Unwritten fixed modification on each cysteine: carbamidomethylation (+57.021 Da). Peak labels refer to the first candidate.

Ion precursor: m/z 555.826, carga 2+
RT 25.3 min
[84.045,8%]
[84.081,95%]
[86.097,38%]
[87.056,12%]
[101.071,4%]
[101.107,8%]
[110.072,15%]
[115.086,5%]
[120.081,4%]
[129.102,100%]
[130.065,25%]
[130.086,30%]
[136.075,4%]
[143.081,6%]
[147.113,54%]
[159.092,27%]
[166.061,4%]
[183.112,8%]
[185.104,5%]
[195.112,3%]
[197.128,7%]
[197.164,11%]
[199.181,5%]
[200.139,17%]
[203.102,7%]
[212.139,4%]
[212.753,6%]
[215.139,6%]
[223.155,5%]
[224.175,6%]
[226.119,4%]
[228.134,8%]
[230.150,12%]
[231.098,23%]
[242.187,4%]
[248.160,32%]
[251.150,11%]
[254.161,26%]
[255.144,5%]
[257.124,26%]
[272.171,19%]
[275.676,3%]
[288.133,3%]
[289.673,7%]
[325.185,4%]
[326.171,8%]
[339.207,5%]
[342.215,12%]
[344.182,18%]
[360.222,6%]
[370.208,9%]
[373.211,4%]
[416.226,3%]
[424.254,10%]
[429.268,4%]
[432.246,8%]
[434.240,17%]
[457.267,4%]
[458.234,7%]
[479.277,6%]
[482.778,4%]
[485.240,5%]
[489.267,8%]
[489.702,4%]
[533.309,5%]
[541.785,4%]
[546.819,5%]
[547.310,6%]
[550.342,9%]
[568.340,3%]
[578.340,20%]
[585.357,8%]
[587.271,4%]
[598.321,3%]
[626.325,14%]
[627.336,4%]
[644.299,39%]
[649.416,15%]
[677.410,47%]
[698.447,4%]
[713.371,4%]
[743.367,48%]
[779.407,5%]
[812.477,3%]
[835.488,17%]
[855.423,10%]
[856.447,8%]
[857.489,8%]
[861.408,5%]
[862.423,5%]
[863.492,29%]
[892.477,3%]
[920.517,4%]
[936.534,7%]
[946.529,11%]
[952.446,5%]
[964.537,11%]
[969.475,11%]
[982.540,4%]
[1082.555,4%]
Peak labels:
imm Q-NH3	84.045
imm K-NH3	84.081
imm Q	101.071
imm K	101.107
y1-H2O	129.102
y1-NH3	130.086
y1	147.113
imm W	159.092
y2-H2O	230.150
y2	248.160
b2	254.161
b5++	289.673
internal PQV	325.185
b6++	339.207
y3-H2O	416.226
internal PQVV	424.254
b7++	432.246
y3	434.240
b4	479.277
b8++	482.778
y4	533.309
parent-H2O++	546.819
parent-NH3++	547.310
a5	550.342
b5	578.340
a6	649.416
b6	677.410
y7	857.489
b7	863.492
b8-H2O	946.529
b8	964.537
Ranking:
- PRPQVVWTK, 99%
Share of listed intensity explained: 50%; Backbone bonds with an ion: 6 of 8; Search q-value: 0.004; Protein: Myosin-binding protein C, fast-type (Mybpc2, Q5XKE0); Position in protein: 863-871; Protein's organism: Mus musculus; Observed mass: 1109.637 Da; Residues the ladder does not order: P1-R2, P3-Q4

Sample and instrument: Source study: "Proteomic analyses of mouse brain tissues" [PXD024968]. Biological source: Mus musculus. Tissue proteins run briefly into an SDS-PAGE gel, single band excised, trypsin digested; label-free shotgun LC-MS/MS on a Q Exactive HF; Mascot search against mouse SwissProt. Proteolysis was carried out with trypsin. How were the spectra acquired? On Q Exactive HF, using HCD.